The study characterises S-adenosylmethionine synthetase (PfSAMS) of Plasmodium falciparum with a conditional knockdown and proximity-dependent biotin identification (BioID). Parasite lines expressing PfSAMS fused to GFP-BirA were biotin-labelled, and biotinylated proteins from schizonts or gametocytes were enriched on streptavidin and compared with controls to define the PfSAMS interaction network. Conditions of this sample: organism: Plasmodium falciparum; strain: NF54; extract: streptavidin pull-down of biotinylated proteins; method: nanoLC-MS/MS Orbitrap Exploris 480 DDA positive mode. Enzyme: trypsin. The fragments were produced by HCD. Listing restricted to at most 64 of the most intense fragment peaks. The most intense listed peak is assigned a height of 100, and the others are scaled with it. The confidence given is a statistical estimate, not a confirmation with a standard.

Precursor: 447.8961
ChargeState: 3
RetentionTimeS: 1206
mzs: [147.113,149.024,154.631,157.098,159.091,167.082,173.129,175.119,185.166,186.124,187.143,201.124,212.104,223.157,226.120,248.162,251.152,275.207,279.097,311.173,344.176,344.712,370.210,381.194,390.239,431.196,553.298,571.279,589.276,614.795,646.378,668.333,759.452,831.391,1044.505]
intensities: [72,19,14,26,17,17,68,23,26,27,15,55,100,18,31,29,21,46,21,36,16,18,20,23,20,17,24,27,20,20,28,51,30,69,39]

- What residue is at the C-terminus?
  K = lysine.

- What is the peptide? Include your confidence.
  #1 ISPNVYDYDKK [99%]

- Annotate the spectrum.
  y1 at 147.113, y2 at 275.207, y3 at 390.239, y4 at 553.298, y5 at 668.333, y6 at 831.391, y8 at 1044.505, y9²⁺ at 571.279, y10²⁺ at 614.795, b2 at 201.124, b10-H2O²⁺ at 589.276, a2 at 173.129, internal-PN at 212.104, internal-YD at 279.097, internal-PNV at 311.173

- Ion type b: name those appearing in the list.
  b2.

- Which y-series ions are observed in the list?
  y1, y2, y3, y4, y5, y6, y8, y9 and y10.

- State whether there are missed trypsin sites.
  1 found, after K10.

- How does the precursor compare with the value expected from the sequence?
  The error is +3.9 ppm, given a calculated m/z of 447.8944.